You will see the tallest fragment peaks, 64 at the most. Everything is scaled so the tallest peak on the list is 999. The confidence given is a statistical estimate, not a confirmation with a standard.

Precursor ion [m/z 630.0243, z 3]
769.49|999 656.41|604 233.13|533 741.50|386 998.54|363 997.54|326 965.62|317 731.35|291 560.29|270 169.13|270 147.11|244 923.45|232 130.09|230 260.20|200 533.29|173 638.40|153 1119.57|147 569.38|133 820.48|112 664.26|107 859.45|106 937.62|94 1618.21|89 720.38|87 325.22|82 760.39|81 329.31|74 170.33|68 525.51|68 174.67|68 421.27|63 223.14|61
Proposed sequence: RVLTVSIPVKM[+15.9949]DSGEIK (99%)
Modifications: oxidation on M11 | Elemental formula: C82H146N22O26S | Theoretical neutral mass: 1887.0499 Da | Precursor mass error: +0.6 ppm | Explained intensity: 66% | Backbone bonds with an ion: 7 of 16 | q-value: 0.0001 | Species: Nitrososphaera viennensis | Observed mass: 1887.051 Da | Order not shown by the fragments: R1-V5, P8-V9, K10-D12, S13-E15
Fragment assignments: 130.09 y1-NH3, 147.11 y1, 260.20 y2, 325.22 internal PVK, 533.29 y5, 560.29 y10^2+, 569.38 b5, 638.40 b6-H2O, 656.41 b6, 731.35 y7-CH4SO, 741.50 a7, 769.49 b7, 859.45 y8-CH4SO, 923.45 y8, 937.62 a9, 965.62 b9, 1119.57 y10

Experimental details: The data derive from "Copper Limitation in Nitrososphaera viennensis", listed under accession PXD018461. Species sampled: Nitrososphaera viennensis EN76. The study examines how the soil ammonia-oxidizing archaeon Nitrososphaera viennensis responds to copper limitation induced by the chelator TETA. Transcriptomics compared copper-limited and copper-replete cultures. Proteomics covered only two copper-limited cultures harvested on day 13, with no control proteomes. Sample details: strain: EN76; material: cells; treatment: copper limitation (TETA chelator); time: 13 days; extract: TRIzol protein extract. The proteins underwent trypsin digestion. Tandem mass spectra were obtained on Q Exactive Plus. Fragments with a clear isotope pattern were recalculated as singly charged ions.